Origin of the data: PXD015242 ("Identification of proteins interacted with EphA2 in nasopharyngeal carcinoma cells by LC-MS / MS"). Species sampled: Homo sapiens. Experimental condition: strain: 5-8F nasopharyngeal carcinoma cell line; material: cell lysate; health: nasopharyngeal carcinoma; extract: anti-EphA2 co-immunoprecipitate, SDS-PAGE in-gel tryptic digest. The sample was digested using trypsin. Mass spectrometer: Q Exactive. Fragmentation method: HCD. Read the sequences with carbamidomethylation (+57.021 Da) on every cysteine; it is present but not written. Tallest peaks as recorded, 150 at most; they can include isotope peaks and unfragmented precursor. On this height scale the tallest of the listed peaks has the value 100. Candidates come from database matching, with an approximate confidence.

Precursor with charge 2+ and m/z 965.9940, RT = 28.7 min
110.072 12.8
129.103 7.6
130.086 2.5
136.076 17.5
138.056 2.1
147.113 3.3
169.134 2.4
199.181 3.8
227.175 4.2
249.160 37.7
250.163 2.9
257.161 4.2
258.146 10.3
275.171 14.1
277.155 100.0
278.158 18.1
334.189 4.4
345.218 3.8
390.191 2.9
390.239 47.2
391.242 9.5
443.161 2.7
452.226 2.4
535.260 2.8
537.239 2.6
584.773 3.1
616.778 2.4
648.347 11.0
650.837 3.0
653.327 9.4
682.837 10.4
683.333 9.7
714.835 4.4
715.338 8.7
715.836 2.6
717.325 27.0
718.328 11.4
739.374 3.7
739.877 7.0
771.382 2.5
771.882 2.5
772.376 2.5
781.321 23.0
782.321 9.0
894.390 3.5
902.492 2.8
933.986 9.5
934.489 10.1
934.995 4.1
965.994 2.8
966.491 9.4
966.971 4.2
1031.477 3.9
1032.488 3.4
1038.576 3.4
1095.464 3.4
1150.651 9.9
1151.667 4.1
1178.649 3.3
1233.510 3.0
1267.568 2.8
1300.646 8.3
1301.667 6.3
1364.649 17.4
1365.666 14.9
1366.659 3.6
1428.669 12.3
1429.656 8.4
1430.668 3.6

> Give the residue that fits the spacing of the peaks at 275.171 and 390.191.
The gap comes to 115.020. The residue that fits is aspartate (D), residue mass 115.027.

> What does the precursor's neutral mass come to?
1929.973 Da, which is the difference m/z − 1.00728 multiplied by 2.

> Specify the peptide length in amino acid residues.
16 residues long.

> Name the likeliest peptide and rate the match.
YLILPVHSNIPM[Oxidation]M[Oxidation]DQK - 99%

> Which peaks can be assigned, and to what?
imm H 110.072, y(1)-H2O 129.103, y(1)-NH3 130.086, imm Y 136.076, y(1) 147.113, int(LI-CO) 199.181, int(LI) 227.175, a(2) 249.160, a(2) isotope 250.163, y(2)-H2O 257.161, y(2)-NH3 258.146, y(2) 275.171, b(2) 277.155, b(2) isotope 278.158, int(PVH) 334.189, y(3) 390.191, b(3) 390.239, b(3) isotope 391.242, int(HSNI) 452.226, int(PVHSN) 535.260, y(4) 537.239, y(10)-CH4SO++ 584.773, y(10)++ 616.778, int(PVHSNI) 648.347, y(12)-CH4SO++ 682.837, y(12)-CH4SO++ isotope 683.333, y(12)++ 714.835, y(6)-CH4SO 717.325, y(6)-CH4SO isotope 718.328, b(13)++ 771.382, b(13)++ isotope 771.882, y(6) 781.321, y(6) isotope 782.321, y(7) 894.390, parent-CH4SO++ 933.986, parent-CH4SO++ isotope 934.489, parent-CH4SO++ 2nd isotope 934.995, parent++ 965.994, y(9)-CH4SO 1031.477, y(9)-CH4SO isotope 1032.488, y(9) 1095.464, b(10) 1150.651, y(12) 1428.669

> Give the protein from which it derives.
ATP-dependent RNA helicase DHX30 (DHX30, Q7L2E3), residues 699 to 714.

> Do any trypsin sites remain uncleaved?
No missed cleavages.

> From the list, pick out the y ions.
y1, y2, y3, y4, y6, y7, y9, y10 and y12.